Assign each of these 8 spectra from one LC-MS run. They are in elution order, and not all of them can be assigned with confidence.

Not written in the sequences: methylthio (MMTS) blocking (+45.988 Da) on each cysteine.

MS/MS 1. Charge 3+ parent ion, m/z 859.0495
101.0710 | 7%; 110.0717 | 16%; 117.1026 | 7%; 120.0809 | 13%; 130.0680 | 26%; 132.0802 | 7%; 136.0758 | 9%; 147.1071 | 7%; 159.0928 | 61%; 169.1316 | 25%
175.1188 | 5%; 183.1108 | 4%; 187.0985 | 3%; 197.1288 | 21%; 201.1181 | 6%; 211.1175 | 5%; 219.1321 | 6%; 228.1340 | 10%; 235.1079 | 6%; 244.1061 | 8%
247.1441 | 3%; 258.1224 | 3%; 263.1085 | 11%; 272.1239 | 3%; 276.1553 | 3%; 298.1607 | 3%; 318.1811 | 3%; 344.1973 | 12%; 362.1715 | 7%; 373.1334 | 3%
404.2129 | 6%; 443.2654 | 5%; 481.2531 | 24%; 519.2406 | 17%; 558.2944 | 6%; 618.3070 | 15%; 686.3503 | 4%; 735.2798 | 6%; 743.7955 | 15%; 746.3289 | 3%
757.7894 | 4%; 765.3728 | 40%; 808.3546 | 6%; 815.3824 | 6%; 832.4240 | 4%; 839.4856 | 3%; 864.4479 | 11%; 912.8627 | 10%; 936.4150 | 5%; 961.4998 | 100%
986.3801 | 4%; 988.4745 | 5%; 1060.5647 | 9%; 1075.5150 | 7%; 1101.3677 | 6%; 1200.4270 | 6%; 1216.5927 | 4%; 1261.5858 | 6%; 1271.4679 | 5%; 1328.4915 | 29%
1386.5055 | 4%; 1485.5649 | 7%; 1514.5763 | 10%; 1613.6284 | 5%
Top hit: VQDNDVHQCDAGWVPVFVDQEK selected as M+1 (0.99)
Identified fragments: y8 at 961.4998; imm W at 159.0928; y6 at 765.3728; b12 at 1328.4915; y2-NH3++ at 130.0680; int. VP-CO at 169.1316; y8++ at 481.2531; int. VP at 197.1288; y4 at 519.2406; imm H at 110.0717; y5 at 618.3070; imm F at 120.0809; int. PVF at 344.1973; y7 at 864.4479; b13 at 1514.5763; b2 at 228.1340; y9 at 1060.5647; int. GW at 244.1061; int. FVD at 362.1715; imm Q at 101.0710; b7 at 808.3546; int. PVFVD at 558.2944; b10 at 1200.4270; y3 at 404.2129; b11 at 1271.4679; b8 at 936.4150; int. VPVF at 443.2654; b14 at 1613.6284; b13++ at 757.7894; int. PVFVDQ at 686.3503; int. VF at 247.1441; int. DQE at 373.1334; y2 at 276.1553

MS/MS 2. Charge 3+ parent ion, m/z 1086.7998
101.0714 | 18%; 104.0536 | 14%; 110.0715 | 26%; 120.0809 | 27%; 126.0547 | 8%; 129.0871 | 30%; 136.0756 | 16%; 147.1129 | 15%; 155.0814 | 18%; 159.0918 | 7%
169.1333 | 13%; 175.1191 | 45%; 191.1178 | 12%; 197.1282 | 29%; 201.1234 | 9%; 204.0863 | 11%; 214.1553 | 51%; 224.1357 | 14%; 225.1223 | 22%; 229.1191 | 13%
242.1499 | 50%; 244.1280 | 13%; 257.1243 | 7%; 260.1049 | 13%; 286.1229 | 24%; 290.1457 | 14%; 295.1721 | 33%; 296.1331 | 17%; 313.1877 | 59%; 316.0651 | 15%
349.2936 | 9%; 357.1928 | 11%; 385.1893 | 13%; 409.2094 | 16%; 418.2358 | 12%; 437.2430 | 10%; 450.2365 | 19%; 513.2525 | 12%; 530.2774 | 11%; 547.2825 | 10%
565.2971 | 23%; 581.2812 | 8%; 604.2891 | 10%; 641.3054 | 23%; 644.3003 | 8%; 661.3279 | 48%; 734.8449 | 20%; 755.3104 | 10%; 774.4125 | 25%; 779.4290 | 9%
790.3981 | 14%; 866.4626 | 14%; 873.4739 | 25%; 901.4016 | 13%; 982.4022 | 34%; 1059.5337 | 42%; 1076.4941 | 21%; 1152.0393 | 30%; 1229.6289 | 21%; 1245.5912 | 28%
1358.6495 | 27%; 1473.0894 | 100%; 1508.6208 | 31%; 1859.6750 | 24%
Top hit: QLAPGMVQQMQSVCSDCNGEGEVINEKDR selected as M+1 (0.90)
Identified fragments: y26++ at 1473.0894; b3 at 313.1877; a2 at 214.1553; b2 at 242.1499; y5 at 661.3279; y1 at 175.1191; y9 at 1059.5337; y26+++ at 982.4022; b3-H2O at 295.1721; y13 at 1508.6208; y11 at 1245.5912; y7 at 873.4739; y6 at 774.4125; int. PGM at 286.1229; y16 at 1859.6750; int. PGMVQQ at 641.3054; b2-NH3 at 225.1223; b5-NH3 at 450.2365; int. PG at 155.0814; a1 at 101.0714; y2 at 290.1457; imm M at 104.0536; b2-H2O at 224.1357; int. KD at 244.1280; int. QM at 260.1049; int. PGMV at 385.1893; int. EV at 229.1191; y3 at 418.2358; y9++ at 530.2774; y7++ at 437.2430; y4 at 547.2825; int. EV-CO at 201.1234; b6-NH3 at 581.2812; y5-NH3 at 644.3003; int. QQ at 257.1243

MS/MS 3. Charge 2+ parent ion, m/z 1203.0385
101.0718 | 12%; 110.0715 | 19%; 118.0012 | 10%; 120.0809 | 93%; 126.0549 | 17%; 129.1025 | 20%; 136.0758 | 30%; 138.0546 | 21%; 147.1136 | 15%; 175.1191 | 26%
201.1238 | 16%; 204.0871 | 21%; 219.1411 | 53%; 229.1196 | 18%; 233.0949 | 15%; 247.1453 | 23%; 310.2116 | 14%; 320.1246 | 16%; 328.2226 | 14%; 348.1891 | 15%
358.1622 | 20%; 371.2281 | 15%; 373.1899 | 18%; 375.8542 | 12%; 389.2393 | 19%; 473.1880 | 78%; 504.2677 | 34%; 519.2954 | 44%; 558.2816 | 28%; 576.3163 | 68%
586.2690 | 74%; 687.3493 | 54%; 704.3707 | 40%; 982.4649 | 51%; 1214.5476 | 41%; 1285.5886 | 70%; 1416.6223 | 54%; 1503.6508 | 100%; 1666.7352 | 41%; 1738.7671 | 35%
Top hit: VFTDGFAYSMATMYDQGPFQK selected as M+1 (0.99)
Identified fragments: y13 at 1503.6508; imm F at 120.0809; y11 at 1285.5886; y5 at 576.3163; y12 at 1416.6223; y6-NH3 at 687.3493; y8 at 982.4649; y4 at 519.2954; y14 at 1666.7352; y10 at 1214.5476; y6 at 704.3707; imm Y at 136.0758; b2 at 247.1453; y1-H2O at 129.1025; int. PFQ at 373.1899; int. DGF at 320.1246; y1 at 147.1136; int. TM at 233.0949; b3 at 348.1891; imm Q at 101.0718

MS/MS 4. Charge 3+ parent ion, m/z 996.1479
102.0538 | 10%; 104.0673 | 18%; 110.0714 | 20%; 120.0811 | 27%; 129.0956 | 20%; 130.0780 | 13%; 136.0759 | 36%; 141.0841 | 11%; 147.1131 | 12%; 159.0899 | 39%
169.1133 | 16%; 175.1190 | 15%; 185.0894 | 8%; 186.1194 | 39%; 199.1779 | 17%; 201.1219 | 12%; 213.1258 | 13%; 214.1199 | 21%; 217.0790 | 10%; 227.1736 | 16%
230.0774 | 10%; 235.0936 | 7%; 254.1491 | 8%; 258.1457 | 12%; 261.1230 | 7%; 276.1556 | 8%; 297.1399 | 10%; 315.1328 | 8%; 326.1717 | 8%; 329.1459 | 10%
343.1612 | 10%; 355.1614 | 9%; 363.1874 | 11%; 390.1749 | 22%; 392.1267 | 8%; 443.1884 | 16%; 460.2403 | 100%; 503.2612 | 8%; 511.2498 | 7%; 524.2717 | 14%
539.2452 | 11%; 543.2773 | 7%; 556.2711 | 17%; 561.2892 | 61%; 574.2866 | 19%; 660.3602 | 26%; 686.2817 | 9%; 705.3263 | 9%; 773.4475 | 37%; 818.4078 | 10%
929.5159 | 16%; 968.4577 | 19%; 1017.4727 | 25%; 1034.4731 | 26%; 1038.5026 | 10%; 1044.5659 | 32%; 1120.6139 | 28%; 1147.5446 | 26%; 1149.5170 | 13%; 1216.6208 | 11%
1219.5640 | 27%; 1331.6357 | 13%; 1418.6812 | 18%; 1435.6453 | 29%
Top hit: ILGQEGDASYLASEMSTWDGVIVTPSEK selected as M+3 (0.90)
Identified fragments: y4 at 460.2403; y5 at 561.2892; imm W at 159.0899; y7 at 773.4475; imm Y at 136.0759; y10 at 1044.5659; y27++ at 1435.6453; b11 at 1147.5446; y6 at 660.3602; b10 at 1034.4731; a2 at 199.1779; y9 at 929.5159; b2 at 227.1736; b5-NH3 at 524.2717; y1 at 147.1131; y2-H2O at 258.1457; int. VT at 201.1219; y3 at 363.1874; imm E at 102.0538; int. GQE at 315.1328; y2 at 276.1556; y5-H2O at 543.2773

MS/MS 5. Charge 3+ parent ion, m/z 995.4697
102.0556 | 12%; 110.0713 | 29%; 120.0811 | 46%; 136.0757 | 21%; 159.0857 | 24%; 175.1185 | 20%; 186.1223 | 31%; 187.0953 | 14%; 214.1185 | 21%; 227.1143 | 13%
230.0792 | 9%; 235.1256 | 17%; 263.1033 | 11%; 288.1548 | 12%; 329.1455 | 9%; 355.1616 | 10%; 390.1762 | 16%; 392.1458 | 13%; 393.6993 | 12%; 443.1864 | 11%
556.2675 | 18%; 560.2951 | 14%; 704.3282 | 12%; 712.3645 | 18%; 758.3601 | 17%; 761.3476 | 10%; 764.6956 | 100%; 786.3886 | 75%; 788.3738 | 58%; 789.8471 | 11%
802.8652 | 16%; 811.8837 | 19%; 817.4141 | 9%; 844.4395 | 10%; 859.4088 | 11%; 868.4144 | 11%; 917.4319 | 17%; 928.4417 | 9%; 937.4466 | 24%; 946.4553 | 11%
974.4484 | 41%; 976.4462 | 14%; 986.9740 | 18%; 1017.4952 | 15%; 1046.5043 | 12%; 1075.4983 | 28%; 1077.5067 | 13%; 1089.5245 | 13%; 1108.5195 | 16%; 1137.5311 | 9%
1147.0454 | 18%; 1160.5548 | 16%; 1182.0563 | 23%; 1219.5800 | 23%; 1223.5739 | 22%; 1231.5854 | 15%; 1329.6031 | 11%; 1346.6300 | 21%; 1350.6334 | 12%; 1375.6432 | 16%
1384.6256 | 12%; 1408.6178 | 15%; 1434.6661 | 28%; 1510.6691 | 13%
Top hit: YVADTPLDEYQVEIWNSDAEILENR selected as M+2 (0.45) or YVADTPLDEYQ(+0.98)VEIWNSDAEILENR selected as M+1 (0.15)
Deamidation and a 13C precursor both add about 1 Da.
Identified fragments (best match): y11 at 1346.6300; imm Y at 136.0757; y1 at 175.1185; y10 at 1160.5548; y9 at 1046.5043; imm E at 102.0556; y11-NH3 at 1329.6031; y7 at 844.4395

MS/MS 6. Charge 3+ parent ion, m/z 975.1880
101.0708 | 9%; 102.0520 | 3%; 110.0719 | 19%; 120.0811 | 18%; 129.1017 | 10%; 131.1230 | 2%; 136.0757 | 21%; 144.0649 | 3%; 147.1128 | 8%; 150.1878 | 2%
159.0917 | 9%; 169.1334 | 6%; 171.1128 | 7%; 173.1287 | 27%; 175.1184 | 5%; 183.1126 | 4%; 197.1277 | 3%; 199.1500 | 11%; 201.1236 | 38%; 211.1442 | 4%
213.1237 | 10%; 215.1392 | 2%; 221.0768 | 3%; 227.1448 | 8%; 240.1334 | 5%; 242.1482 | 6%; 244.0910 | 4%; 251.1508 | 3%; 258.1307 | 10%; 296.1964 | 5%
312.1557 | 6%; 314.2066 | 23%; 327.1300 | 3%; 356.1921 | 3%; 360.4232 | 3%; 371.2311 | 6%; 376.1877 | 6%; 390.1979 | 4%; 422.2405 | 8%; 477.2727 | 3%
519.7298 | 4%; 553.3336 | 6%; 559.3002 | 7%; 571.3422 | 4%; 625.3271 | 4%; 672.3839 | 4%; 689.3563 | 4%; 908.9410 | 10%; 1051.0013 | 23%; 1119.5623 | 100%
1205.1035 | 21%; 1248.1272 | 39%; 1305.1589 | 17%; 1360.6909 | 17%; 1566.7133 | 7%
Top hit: TVLLSGIPDVLAEEPMRDALEIHFQK selected as M+2 (0.90)
Identified fragments: y19++ at 1119.5623; y22++ at 1248.1272; b2 at 201.1236; a2 at 173.1287; b3 at 314.2066; imm H at 110.0719; imm F at 120.0811; y1-H2O at 129.1017; imm Q at 101.0708; y3 at 422.2405; y1 at 147.1128; y4 at 559.3002; int. GI at 171.1128; int. LLSG at 371.2311; b6-H2O at 553.3336; int. PDV at 312.1557; b3-H2O at 296.1964; b6 at 571.3422; int. IP at 211.1442; b2-H2O at 183.1126; y5 at 672.3839; int. IH at 251.1508

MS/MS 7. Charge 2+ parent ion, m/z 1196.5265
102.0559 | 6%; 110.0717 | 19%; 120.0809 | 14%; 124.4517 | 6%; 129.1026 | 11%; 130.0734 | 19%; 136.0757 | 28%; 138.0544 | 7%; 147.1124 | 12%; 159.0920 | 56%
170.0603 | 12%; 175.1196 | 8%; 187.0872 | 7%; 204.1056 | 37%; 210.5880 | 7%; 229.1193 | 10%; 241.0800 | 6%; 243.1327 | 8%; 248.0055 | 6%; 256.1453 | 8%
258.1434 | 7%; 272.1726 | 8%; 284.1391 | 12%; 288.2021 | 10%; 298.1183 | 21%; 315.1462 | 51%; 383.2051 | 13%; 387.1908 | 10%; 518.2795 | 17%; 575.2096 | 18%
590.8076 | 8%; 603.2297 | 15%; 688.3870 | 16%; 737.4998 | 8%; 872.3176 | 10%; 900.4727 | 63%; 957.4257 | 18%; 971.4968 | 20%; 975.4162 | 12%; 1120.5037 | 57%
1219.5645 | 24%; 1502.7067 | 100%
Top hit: WQWDTGDPWVCAPDAVLEEK selected as M+1 (0.90)
Identified fragments: y13 at 1502.7067; y8 at 900.4727; y10 at 1120.5037; imm W at 159.0920; b2 at 315.1462; y11 at 1219.5645; b2-NH3 at 298.1183; y9 at 971.4968; y4 at 518.2795; y6 at 688.3870; int. PWV at 383.2051; y1 at 147.1124; int. PW at 284.1391; y1-H2O at 129.1026; y3-H2O at 387.1908; b7-NH3 at 872.3176; int. LE at 243.1327; int. PW-CO at 256.1453; y2-H2O at 258.1434; imm E at 102.0559

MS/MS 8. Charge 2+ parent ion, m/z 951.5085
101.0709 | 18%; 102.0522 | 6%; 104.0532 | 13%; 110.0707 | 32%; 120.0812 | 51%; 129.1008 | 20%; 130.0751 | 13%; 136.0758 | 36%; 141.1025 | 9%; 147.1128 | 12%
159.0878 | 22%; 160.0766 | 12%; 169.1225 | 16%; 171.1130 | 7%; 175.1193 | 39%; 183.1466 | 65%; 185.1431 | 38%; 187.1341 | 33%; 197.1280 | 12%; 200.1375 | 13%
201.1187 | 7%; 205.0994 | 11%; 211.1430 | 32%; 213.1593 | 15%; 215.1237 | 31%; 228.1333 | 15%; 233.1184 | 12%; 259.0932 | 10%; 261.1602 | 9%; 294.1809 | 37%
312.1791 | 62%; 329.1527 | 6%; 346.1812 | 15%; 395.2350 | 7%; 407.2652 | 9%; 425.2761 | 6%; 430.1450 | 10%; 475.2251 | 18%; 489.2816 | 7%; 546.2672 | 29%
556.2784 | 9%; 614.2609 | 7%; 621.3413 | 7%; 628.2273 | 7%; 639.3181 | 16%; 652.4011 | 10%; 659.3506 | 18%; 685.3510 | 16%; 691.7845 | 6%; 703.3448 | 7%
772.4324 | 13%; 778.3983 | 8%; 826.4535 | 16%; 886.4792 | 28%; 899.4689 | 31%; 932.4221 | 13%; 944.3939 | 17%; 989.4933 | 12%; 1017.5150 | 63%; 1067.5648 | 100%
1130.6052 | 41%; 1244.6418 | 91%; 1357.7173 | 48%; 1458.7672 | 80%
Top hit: MTPITINLMNLLAENGR selected as M+1 (0.99)
Identified fragments: y11 at 1244.6418; y13 at 1458.7672; y9 at 1017.5150; y12 at 1357.7173; y10 at 1130.6052; y1 at 175.1193; y5 at 546.2672; y8 at 886.4792; y4 at 475.2251; y6 at 659.3506; y15-NH3++ at 826.4535; y3 at 346.1812; imm M at 104.0532; y7 at 772.4324; a2 at 205.0994; int. PITINL at 652.4011; int. PITI at 425.2761; y3-NH3 at 329.1527

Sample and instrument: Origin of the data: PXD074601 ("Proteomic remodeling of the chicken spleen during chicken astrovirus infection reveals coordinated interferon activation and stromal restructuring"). Taxonomy: Gallus gallus. Conditions of this sample: strain: specific-pathogen-free White Leghorn; material: spleen; time: 4 days post-infection. Digested with trypsin. Acquisition was done on Q Exactive.